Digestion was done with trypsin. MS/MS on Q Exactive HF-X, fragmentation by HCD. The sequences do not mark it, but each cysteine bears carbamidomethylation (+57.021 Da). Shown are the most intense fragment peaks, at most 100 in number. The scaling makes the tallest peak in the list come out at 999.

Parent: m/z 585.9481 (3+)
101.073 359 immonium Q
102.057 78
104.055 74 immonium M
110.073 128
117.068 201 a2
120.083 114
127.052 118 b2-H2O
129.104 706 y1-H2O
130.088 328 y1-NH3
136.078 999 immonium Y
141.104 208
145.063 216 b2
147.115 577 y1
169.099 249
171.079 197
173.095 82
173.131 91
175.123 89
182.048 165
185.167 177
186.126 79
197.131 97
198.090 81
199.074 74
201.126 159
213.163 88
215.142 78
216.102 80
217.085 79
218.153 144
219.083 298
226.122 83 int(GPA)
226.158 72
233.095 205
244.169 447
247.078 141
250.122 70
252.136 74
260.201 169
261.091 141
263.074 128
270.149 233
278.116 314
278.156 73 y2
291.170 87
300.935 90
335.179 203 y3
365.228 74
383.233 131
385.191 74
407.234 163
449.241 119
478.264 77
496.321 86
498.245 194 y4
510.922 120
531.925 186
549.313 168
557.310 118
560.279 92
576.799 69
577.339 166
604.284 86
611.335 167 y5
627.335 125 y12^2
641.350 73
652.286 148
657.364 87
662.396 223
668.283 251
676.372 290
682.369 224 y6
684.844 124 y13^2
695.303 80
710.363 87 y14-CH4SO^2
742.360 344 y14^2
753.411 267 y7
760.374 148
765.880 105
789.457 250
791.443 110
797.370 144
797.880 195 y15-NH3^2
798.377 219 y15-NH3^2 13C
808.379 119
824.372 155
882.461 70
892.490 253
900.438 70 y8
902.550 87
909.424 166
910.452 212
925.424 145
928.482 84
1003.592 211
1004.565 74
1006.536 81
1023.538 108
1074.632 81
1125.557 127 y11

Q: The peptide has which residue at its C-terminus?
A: The residue is lysine (K).

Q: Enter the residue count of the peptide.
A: 17 residues in total.

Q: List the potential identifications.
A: GSQDDKGPAM[+15.9949]AALYGMK
Reliability: very high
Other candidates: none
Probably co-isolated: YNTELAAYPK (2+), giving y2 244.17, b2 278.12, y3 407.23, y5 549.31, y6 662.40, y7 791.44, y8 892.49, y9 1006.54